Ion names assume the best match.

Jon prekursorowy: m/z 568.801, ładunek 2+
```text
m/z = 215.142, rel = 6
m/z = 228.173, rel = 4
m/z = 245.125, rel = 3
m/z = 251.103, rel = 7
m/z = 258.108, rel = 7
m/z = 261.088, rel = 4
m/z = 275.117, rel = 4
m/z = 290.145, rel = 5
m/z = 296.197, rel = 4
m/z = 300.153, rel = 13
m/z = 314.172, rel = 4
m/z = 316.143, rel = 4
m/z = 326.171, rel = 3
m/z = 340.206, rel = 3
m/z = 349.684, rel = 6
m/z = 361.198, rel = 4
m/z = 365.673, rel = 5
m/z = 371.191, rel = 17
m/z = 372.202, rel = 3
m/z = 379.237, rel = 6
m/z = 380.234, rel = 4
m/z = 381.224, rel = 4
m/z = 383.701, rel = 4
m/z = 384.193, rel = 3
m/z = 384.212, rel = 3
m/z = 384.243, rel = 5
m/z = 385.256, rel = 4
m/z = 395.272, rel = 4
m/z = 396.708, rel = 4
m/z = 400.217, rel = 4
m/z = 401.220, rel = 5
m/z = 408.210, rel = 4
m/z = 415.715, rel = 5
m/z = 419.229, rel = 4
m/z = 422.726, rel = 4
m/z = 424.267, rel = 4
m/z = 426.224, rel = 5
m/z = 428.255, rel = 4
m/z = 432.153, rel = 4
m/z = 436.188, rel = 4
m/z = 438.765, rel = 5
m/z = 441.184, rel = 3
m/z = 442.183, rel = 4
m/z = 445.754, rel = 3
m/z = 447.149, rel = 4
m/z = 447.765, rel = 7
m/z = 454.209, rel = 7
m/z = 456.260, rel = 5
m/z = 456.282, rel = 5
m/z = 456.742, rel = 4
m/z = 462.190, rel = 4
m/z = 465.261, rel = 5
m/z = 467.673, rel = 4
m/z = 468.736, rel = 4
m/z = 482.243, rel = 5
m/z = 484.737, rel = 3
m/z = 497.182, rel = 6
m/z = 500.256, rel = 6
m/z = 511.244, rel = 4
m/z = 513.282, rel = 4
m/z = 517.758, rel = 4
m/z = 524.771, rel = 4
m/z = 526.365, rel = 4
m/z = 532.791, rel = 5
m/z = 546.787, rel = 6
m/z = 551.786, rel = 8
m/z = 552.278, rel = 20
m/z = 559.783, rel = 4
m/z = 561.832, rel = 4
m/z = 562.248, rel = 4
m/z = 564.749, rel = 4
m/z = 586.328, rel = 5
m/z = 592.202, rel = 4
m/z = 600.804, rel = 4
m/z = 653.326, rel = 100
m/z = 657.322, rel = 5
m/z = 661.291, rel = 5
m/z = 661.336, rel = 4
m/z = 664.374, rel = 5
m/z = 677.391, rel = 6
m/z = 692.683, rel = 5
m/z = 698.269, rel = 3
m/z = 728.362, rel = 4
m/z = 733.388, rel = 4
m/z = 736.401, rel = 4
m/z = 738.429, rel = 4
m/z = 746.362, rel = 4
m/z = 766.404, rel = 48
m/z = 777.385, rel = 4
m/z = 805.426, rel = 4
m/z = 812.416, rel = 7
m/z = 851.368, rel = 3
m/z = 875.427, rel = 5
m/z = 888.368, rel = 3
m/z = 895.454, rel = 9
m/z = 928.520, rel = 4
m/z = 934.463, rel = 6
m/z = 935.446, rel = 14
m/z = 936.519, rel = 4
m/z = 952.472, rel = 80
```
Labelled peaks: y2 at 290.15; int. LGE at 300.15; b4 at 371.19; y6(2+) at 383.70; y3-NH3 at 436.19; y9-NH3(2+) at 524.77; y4 at 552.28; y5 at 653.33; y6 at 766.40; y7 at 895.45; y8-H2O at 934.46; y8-NH3 at 935.45; y8 at 952.47
Leading candidate: ALGELTVYDR
Reliability: 0.99
Chemical formula: C50H81N13O17; Bond coverage: 6 of 9; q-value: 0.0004; Neutral mass: 1135.587 Da

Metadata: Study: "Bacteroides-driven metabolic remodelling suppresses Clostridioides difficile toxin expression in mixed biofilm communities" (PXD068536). Species sampled: Phocaeicola dorei CL02T00C15. The study asks how Bacteroides species change Clostridioides difficile toxin expression in mixed biofilms. Proteomics compares Phocaeicola (Bacteroides) dorei biofilms grown alone with biofilms co-cultured with C. difficile, three biological replicates each. Conditions of this sample: strain: CL02T00C15; medium: SAB+ broth. The sample was digested using trypsin. MS/MS acquired on timsTOF Pro.